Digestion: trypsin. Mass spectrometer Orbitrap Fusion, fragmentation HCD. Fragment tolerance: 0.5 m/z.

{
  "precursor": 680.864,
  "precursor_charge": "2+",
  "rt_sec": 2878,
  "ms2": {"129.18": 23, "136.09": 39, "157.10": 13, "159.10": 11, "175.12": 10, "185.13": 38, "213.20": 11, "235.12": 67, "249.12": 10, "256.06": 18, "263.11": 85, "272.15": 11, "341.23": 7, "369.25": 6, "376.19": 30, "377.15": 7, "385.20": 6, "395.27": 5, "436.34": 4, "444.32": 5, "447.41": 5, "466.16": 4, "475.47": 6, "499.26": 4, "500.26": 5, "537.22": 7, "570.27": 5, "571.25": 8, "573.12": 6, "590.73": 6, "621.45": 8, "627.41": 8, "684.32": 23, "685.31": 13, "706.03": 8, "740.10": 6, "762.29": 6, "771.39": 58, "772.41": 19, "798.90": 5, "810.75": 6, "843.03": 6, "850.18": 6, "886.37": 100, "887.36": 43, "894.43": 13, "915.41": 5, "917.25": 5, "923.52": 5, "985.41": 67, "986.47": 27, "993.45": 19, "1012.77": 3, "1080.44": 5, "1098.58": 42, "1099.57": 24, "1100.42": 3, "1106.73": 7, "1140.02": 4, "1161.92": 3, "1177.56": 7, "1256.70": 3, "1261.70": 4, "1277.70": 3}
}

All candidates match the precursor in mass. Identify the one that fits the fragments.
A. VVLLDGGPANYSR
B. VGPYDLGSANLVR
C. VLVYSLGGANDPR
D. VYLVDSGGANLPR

Best fit: D
Counting the matched b and y ions gives 3 for A, 3 for B, 6 for C and 16 for D.

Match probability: 99%
Matched peaks: 175.12 -> y1+, 272.15 -> y2+, 385.20 -> y3+, 499.26 -> y4+, 570.27 -> y5+, 627.41 -> y6+, 684.32 -> y7+, 771.39 -> y8+, 886.37 -> y9+, 985.41 -> y10+, 1098.58 -> y11+, 1261.70 -> y12+, 263.11 -> b2+, 376.19 -> b3+, 157.10 -> y1-H2O+, 235.12 -> a2+, 447.41 -> a4+, 136.09 -> Y immonium, 377.15 -> b3+ isotope, 685.31 -> y7+ isotope, 772.41 -> y8+ isotope, 887.36 -> y9+ isotope, 986.47 -> y10+ isotope, 1099.57 -> y11+ isotope